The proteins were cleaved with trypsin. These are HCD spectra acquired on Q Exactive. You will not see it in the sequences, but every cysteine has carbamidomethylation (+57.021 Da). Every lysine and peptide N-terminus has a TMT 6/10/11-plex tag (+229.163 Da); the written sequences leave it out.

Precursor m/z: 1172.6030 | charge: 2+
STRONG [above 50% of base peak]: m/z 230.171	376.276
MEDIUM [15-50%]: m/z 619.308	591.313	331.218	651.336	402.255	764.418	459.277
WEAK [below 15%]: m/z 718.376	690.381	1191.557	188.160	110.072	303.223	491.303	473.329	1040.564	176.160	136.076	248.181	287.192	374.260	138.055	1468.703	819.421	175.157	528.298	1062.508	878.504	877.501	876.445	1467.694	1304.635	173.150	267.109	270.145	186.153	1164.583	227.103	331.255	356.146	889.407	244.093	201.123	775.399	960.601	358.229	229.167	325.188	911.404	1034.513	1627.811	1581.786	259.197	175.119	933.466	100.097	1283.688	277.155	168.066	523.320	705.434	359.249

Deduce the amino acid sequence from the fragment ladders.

The precursor appears at m/z 1172.6030 with charge 2+; its neutral mass is 2343.191 Da.

y ladder as read from the C-terminus, with water plus a proton (19.018) as the base:
y1 376.276: +357.258 = K(+229.16)
y2 491.303: +115.027 = D
y3 651.336: +160.033 = C(+57.02)
y4 764.418: +113.082 = L/I
y5 877.501: +113.083 = L/I
y6 1040.564: +163.063 = Y
From the last y ion to the whole peptide (MH+): 1303.63 = unidentified residues

b ions in order from the N-terminus, measured from a proton (1.007):
b1 331.218: +330.211 = T with the terminal +229.16
b2 402.255: +71.037 = A
b3 459.277: +57.022 = G
b4 619.308: +160.031 = C(+57.02)
b5 718.376: +99.068 = V
b6 819.421: +101.045 = T
b7 876.445: +57.024 = G
b8 933.466: +57.021 = G
b9 1062.508: +129.042 = E
b10 1191.557: +129.049 = E
b11 1304.635: +113.078 = L/I
b12 1467.694: +163.059 = Y

The peptide matched here is TAGCVTGGEEIYLLCDK; its mass is calculated as 2343.186 Da. These steps cannot tell L from I.

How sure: confident, 99%
Interpreted peaks: 376.276 [y1] | 491.303 [y2] | 651.336 [y3] | 764.418 [y4] | 877.501 [y5] | 1040.564 [y6] | 331.218 [b1] | 402.255 [b2] | 459.277 [b3] | 619.308 [b4] | 718.376 [b5] | 819.421 [b6] | 876.445 [b7] | 933.466 [b8] | 1062.508 [b9] | 1191.557 [b10] | 1304.635 [b11] | 1467.694 [b12] | 359.249 [y1-17] | 303.223 [a1] | 374.260 [a2] | 591.313 [a4] | 690.381 [a5] | 1034.513 [a9] | 201.123 [int VT] | 244.093 [int GGE] | 277.155 [int IY] | 136.076 [Y immonium] | 230.171 [whole tag] | 878.504 [y5 iso1] | 1468.703 [b12 iso1]